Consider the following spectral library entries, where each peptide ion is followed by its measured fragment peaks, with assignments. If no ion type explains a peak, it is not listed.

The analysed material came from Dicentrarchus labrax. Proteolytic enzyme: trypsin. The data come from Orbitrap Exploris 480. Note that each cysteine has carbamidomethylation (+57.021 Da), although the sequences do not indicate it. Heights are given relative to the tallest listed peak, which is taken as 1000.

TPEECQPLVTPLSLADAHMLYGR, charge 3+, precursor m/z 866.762
133.043 <296> = imm. C(cam) / 136.076 <1000> = imm. Y / 171.113 <360> = a2 /
175.119 <709> = y1 / 199.107 <263> = b2 / 508.293 <323> = y4 /
639.337 <241> = y5 / 722.375 <366> = y13++ / 745.277 <339> = b6 /
847.430 <265> = y7 / 927.489 <206> = y17++ / 962.451 <278> = y8 /
1033.493 <381> = y9 / 1175.541 <272> = b21-NH3++ / 1233.595 <341> = y11 /
1443.747 <520> = y13 / 1544.777 <232> = y14
Estimated confidence: 0.99

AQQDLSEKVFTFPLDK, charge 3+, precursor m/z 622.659
120.081 <410> = imm. F / 129.102 <678> = y1-H2O / 130.086 <185> = y1-NH3 /
147.113 <252> = y1 / 172.108 <131> = a2 / 183.076 <668> = b2-NH3 /
200.103 <864> = b2 / 201.124 <247> = internal-LS / 217.082 <67> = internal-SE /
229.117 <90> = internal-DL / 244.094 <129> = internal-QD / 262.139 <397> = y2 /
326.171 <200> = internal-PLD / 345.175 <212> = internal-SEK / 375.225 <70> = y3 /
454.265 <68> = y4-H2O / 472.277 <1000> = y4 / 547.815 <91> = y9++ /
619.347 <285> = y5 / 655.856 <154> = y11++ / 712.398 <173> = y12++ /
720.395 <344> = y6 / 769.909 <218> = y13++ / 824.935 <178> = y14-H2O++ /
825.428 <471> = y14-NH3++ / 833.936 <363> = y14++ / 867.462 <571> = y7 /
889.453 <224> = y15-NH3++ / 966.530 <303> = y8 / 1094.622 <110> = y9 /
1310.706 <102> = y11
Estimated confidence: 0.99

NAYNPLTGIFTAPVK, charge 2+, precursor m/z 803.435
120.081 <286> = imm. F / 129.102 <399> = y1-H2O / 130.086 <77> = y1-NH3 /
136.076 <1000> = imm. Y / 147.113 <196> = y1 / 158.092 <406> = a2 /
183.149 <189> = internal-PL-CO / 186.087 <493> = b2 / 211.144 <124> = internal-PL /
233.165 <129> = internal-IF-CO / 246.181 <77> = y2 / 261.160 <167> = internal-IF /
278.114 <180> = internal-YN / 318.181 <114> = internal-GIF / 331.139 <86> = b3-H2O /
343.235 <254> = y3 / 349.150 <458> = b3 / 375.167 <294> = internal-YNP /
463.192 <79> = b4 / 572.349 <89> = y11++ / 662.390 <163> = y6 /
832.494 <245> = y8 / 933.543 <307> = y9 / 1046.633 <105> = y10 /
1143.677 <775> = y11 / 1257.722 <224> = y12
Estimated confidence: 0.99

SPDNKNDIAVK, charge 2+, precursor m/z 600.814
129.102 <604> = y1-H2O / 130.086 <497> = y1-NH3 / 147.113 <1000> = y1 /
157.097 <453> = a2 / 185.092 <248> = b2 / 213.087 <119> = internal-PD /
228.170 <61> = y2-H2O / 243.145 <36> = internal-NK / 246.181 <446> = y2 /
282.108 <155> = b3-H2O / 300.118 <171> = b3 / 317.218 <255> = y3 /
327.129 <45> = internal-PDN / 343.161 <38> = internal-NDI / 386.165 <88> = b7++ /
414.162 <66> = b4 / 430.302 <259> = y4 / 451.258 <160> = y8++ /
455.228 <64> = internal-PDNK / 469.717 <44> = b9-NH3++ / 472.212 <37> = internal-DNKN /
478.229 <82> = b9++ / 500.261 <46> = y9-NH3++ / 508.771 <164> = y9++ /
525.229 <46> = b5-NH3 / 542.256 <89> = b5 / 545.330 <58> = y5 /
548.292 <36> = y10-H2O++ / 548.785 <102> = y10-NH3++ / 557.298 <513> = y10++ /
591.809 <147> = parent-H2O++ / 592.303 <265> = parent-NH3++ / 641.367 <39> = y6-H2O /
659.372 <266> = y6 / 684.293 <48> = internal-PDNKND / 753.318 <54> = b7-H2O /
754.306 <104> = b7-NH3 / 771.327 <310> = b7 / 787.466 <165> = y7 /
856.414 <35> = a8 / 867.382 <59> = b8-NH3 / 884.408 <141> = b8 /
901.509 <254> = y8 / 937.438 <48> = b9-H2O / 938.423 <134> = b9-NH3 /
955.447 <404> = b9 / 999.510 <85> = y9-NH3 / 1016.536 <321> = y9 /
1037.489 <66> = b10-NH3 / 1054.516 <157> = b10
Estimated confidence: 0.99